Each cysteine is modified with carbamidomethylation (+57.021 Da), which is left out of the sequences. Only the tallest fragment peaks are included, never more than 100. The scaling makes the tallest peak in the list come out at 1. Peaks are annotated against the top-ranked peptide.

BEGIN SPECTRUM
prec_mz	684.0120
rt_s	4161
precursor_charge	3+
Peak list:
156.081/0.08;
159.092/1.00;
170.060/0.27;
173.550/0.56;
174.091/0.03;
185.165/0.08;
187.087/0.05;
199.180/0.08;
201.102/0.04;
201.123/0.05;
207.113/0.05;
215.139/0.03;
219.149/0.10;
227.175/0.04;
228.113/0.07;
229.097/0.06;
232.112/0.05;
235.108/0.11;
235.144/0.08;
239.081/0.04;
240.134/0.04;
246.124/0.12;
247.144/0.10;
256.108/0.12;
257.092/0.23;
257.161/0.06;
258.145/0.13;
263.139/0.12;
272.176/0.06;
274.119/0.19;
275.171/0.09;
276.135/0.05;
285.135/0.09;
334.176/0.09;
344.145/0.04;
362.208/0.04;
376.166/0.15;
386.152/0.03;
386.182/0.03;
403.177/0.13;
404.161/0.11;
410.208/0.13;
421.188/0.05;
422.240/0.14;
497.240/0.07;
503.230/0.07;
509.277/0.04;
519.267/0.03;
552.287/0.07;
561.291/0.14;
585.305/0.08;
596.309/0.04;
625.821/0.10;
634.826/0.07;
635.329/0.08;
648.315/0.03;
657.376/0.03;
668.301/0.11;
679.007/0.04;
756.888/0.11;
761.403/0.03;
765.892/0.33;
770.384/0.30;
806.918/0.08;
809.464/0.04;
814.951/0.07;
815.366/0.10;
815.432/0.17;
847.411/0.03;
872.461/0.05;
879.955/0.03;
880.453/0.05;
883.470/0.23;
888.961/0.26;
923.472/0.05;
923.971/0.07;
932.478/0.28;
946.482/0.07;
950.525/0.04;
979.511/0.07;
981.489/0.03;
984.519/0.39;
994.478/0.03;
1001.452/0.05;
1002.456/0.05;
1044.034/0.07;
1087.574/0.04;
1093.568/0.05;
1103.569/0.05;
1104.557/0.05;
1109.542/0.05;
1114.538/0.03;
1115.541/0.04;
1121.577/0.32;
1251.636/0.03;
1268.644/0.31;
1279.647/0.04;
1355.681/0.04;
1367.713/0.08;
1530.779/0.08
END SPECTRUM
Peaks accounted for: 275.171 = y2 +QK, 422.240 = y3 +F, 585.305 = y4 +Y, 770.384 = y6 +GQ, 883.470 = y7 +L, 984.519 = y8 +T, 1121.577 = y9 +H, 561.291 = y9++, 1268.644 = y10 +F, 634.826 = y10++, 1367.713 = y11 +V, 1530.779 = y12 +Y, 765.892 = y12++, 815.432 = y13++ +V, 888.961 = y14++ +F, 932.478 = y15++ +S, 274.119 = b2 +WS, 421.188 = b3 +F, 257.161 = y2-H2O, 258.145 = y2-NH3, 1103.569 = y9-H2O, 1104.557 = y9-NH3, 552.287 = y9-H2O++, 625.821 = y10-H2O++, 756.888 = y12-H2O++, 806.918 = y13-NH3++, 879.955 = y14-H2O++, 880.453 = y14-NH3++, 923.472 = y15-H2O++, 923.971 = y15-NH3++, 256.108 = b2-H2O, 403.177 = b3-H2O, 246.124 = a2, 207.113 = int. SF-CO, 215.139 = int. TL, 219.149 = int. FV-CO, 235.108 = int. SF, 235.144 = int. VY-CO, 247.144 = int. FV, 263.139 = int. VY, 276.135 = int. FQ, 285.135 = int. FH, 334.176 = int. SFV, 362.208 = int. VYV, 386.182 = int. FHT, 410.208 = int. FVY, 497.240 = int. SFVY, 509.277 = int. FVYV, 159.092 = W immonium, 635.329 = y10++ isotope
Candidates:
* WSFVYVFHTLGQYFQK | 99%
Modified residues: none; Calculated mass: 2049.0149 Da; Precursor error: -0.3 ppm; Backbone bonds with an ion: 13 of 15; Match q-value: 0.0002; Protein match: Transmembrane glycoprotein NMB (Gpnmb, Q99P91); Order not shown by the fragments: G11-Q12, Q15-K16

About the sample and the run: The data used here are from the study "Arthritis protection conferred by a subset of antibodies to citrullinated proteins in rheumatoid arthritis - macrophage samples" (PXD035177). The sample is from Mus musculus. Recorded for this sample: material: macrophage protein extract; treatment: LPS stimulation overnight; dose: 500 ng/ml LPS; extract: immunoprecipitation with biotinylated monoclonal antibody. Protein cleavage by trypsin. Fragmentation was carried out by HCD, with Orbitrap Fusion Lumos as the instrument.